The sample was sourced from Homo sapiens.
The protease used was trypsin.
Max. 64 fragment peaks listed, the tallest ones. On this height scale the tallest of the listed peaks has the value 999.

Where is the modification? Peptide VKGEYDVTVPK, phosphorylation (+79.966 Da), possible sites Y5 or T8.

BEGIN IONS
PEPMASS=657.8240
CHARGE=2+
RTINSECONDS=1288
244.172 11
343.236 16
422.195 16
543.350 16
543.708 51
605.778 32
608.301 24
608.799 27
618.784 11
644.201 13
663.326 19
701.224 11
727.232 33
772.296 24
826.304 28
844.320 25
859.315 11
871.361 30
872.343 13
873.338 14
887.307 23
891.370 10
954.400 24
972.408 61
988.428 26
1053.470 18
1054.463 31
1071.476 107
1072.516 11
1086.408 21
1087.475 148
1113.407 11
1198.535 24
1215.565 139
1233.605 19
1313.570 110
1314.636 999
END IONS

The ions y(5) at 543.350, b(6) at 772.296 and b(7) at 871.361 fit Y5 and not T8. The modification is located at Y5, i.e. VKGEY(ph)DVTVPK.

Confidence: very strong, 99%
Matched peaks: 343.236 y(3); 543.350 y(5); 772.296 b(6); 871.361 b(7); 954.400 b(8)-H2O; 972.408 b(8); 1053.470 b(9)-H2O; 1071.476 b(9); 1087.475 y(9); 1198.535 y(10)-NH3; 1215.565 y(10); 1314.636 prec